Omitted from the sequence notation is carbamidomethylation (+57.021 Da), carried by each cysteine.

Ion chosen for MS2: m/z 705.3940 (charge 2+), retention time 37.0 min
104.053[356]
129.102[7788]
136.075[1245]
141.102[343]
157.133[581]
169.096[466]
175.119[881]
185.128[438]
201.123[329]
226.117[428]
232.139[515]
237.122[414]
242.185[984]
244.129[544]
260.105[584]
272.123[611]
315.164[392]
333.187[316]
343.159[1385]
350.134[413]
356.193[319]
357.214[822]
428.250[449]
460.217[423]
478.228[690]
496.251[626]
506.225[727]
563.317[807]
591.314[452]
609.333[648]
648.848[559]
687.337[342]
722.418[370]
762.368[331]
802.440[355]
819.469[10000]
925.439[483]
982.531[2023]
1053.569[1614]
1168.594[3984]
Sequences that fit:
1. LKDAYPILYTGR [99%]
PTMs: none | Elemental formula: C66H104N16O18 | Monoisotopic mass: 1408.7715 Da | Precursor mass error: +1.4 ppm | Cleavages seen: 11 of 11 | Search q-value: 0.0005 | Neutral mass: 1408.773 Da | Order not fixed by the main ion series: none
What each peak is:
104.053[356] (?)
129.102[7788] (?)
136.075[1245] (immonium Y)
141.102[343] (?)
157.133[581] (?)
169.096[466] (?)
175.119[881] (y1)
185.128[438] (?)
201.123[329] (?)
226.117[428] (?)
232.139[515] (y2)
237.122[414] (?)
242.185[984] (b2)
244.129[544] (internal-KD)
260.105[584] (?)
272.123[611] (?)
315.164[392] (internal-KDA)
333.187[316] (y3)
343.159[1385] (?)
350.134[413] (internal-DAY)
356.193[319] (?)
357.214[822] (b3)
428.250[449] (b4)
460.217[423] (?)
478.228[690] (internal-KDAY)
496.251[626] (y4)
506.225[727] (?)
563.317[807] (a5)
591.314[452] (b5)
609.333[648] (y5)
648.848[559] (y11²⁺)
687.337[342] (?)
722.418[370] (y6)
762.368[331] (?)
802.440[355] (y7-NH3)
819.469[10000] (y7)
925.439[483] (?)
982.531[2023] (y8)
1053.569[1614] (y9)
1168.594[3984] (y10)

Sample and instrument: The digestion used trypsin. The spectra were recorded on Q Exactive HF-X.